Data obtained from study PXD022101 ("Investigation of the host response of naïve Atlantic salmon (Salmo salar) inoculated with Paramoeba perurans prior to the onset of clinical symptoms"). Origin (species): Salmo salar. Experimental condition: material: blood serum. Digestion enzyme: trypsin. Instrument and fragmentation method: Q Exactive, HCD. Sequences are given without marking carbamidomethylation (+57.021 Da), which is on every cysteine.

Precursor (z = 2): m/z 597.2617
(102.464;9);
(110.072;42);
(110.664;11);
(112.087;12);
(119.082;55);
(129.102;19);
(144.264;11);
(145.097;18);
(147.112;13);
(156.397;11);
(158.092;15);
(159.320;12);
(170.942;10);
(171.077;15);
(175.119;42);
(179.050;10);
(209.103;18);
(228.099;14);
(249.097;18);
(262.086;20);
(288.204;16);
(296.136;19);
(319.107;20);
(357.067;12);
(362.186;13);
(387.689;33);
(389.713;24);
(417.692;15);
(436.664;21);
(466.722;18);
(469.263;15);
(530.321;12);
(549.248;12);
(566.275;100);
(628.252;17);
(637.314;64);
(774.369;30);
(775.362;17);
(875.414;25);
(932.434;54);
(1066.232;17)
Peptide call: TCGTHAPYMR - 99%
Modifications: only the fixed ones | Chemical formula: C49H76N16O15S2 | Theoretical neutral mass: 1192.5117 Da | Precursor mass error: -2.4 ppm | Precursor neutral mass: 1192.509 Da | Residues the ladder does not order: T1-C2, P7-M9
Fragment annotation: 110.072 is imm(H); 112.087 is imm(R-NH3); 158.092 is y1-NH3; 175.119 is y1; 209.103 is int(HA); 262.086 is b2; 296.136 is int(GTH); 319.107 is b3; 387.689 is y6(2+); 466.722 is y8(2+); 549.248 is y4-NH3; 566.275 is y4; 628.252 is b6; 637.314 is y5; 774.369 is y6; 875.414 is y7; 932.434 is y8